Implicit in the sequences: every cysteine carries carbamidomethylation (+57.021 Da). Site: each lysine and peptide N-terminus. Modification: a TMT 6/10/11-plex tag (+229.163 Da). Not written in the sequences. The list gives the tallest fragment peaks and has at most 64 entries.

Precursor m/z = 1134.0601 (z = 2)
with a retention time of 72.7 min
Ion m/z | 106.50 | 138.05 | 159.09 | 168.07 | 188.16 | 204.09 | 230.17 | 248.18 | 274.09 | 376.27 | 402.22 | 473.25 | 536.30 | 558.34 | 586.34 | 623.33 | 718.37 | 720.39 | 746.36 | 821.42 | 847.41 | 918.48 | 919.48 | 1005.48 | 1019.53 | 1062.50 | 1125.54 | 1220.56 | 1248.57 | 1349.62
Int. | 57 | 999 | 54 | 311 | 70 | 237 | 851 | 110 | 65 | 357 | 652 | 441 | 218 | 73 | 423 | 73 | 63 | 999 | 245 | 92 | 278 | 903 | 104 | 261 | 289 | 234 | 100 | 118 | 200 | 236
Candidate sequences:
1) GDAICTASGWTPTPSCK	0.99
Modifications: only the fixed ones | Formula: C91[13C]8H157N23[15N]2O31S2 | Matched intensity: 77% | Bond coverage: 14 of 16 | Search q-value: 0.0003 | Taxon: Felis catus | Observed mass: 2266.106 Da | Residues the ladder does not order: G1-D2, A7-S8
Interpreted peaks: [(159.09, "imm W"), (230.17, "tag ion"), (376.27, "y1"), (402.22, "b2"), (473.25, "b3"), (536.30, "y2"), (558.34, "a4"), (586.34, "b4"), (623.33, "y3"), (718.37, "a5"), (720.39, "y4"), (746.36, "b5"), (821.42, "y5"), (847.41, "b6"), (918.48, "y6"), (1005.48, "b8"), (1019.53, "y7"), (1062.50, "b9"), (1125.54, "prec-NH3++"), (1248.57, "b10"), (1349.62, "b11")]

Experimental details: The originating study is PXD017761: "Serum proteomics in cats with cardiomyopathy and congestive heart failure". Species sampled: Felis catus. Recorded for this sample: material: serum. Proteins were cut into peptides with trypsin. The instrument was Q Exactive.